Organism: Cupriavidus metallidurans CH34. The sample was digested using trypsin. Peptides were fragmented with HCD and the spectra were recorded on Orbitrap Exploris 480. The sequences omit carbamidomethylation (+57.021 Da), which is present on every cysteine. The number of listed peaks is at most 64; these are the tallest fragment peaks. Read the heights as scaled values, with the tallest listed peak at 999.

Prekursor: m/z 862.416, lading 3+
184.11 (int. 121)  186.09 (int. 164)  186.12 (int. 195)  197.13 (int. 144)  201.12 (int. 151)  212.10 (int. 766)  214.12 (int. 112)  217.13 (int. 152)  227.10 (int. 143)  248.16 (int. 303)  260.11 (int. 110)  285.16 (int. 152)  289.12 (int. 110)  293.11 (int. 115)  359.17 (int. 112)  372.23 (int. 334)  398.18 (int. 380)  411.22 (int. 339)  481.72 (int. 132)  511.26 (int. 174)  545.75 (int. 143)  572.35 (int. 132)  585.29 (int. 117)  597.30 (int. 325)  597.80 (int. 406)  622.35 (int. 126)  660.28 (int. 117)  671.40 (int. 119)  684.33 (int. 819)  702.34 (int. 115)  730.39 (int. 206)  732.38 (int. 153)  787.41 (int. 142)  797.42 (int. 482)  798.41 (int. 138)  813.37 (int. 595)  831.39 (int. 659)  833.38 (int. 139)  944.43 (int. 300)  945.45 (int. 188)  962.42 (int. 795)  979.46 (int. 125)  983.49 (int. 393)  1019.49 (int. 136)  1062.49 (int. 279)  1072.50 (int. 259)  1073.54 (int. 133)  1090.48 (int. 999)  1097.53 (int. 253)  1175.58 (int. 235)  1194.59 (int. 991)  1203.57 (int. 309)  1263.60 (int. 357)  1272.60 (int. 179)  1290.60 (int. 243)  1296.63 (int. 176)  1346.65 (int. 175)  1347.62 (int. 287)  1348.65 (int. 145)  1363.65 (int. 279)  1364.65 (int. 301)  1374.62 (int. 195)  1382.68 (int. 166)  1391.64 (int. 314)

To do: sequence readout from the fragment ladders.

The neutral mass is 2584.226 Da for the 3+ precursor at m/z 862.416.

y ions read from the C-terminal end; the starting point is water plus a proton (19.018):
y2 248.16: +229.14 = tentatively K + T, order unknown
y3 411.22: +163.06 = Y
y4 597.30: +186.08 = W
y5 684.33: +87.03 = S
y6 797.42: +113.09 = L/I
y7 983.49: +186.07 = W
y8 1097.53: +114.04 = N
y9 1194.59: +97.06 = P
y11 1382.68: +188.09 = tentatively S + T, order unknown
How far from the last y ion to MH+? 1202.55 = an unresolved gap

b series, N-terminal residue first, counted from a proton (1.007):
b(n) 702.34: +701.33 = an unresolved gap
b(n) 831.39: +129.05 = E
b(n) 962.42: +131.03 = M
b(n) 1090.48: +128.06 = Q
b(n) 1203.57: +113.09 = L/I
b(n) 1290.60: +87.03 = S
b(n) 1391.64: +101.04 = T

From these steps alone: <701.33>EMQLSTPNWLSWY<229.14>. L stands for leucine or isoleucine, which have the same mass.

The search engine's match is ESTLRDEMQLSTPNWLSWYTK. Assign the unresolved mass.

- ESTLRD: calculated 701.334, observed 701.33
- TK: calculated 229.143, observed 229.14
The whole peptide comes to 2584.227 Da, against 2584.226 measured.

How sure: near certain
Matched peaks: int(PN-CO) (184.11) | int(LS) (201.12) | int(PN) (212.10) | y2 (248.16) | int(MQ) (260.11) | b5-H2O 2+ (285.16) | int(PNW) (398.18) | y3 (411.22) | b8 2+ (481.72) | int(PNWL) (511.26) | b9 2+ (545.75) | y4 (597.30) | y9 2+ (597.80) | y5 (684.33) | b6 (702.34) | y6 (797.42) | b7-H2O (813.37) | b7 (831.39) | b8 (962.42) | y7 (983.49) | a9 (1062.49) | b9 (1090.48) | y8 (1097.53) | a10 (1175.58) | y9 (1194.59) | b10 (1203.57) | b11-H2O (1272.60) | b11 (1290.60) | a12 (1363.65) | y11-H2O (1364.65) | b12-NH3 (1374.62) | y11 (1382.68) | b12 (1391.64)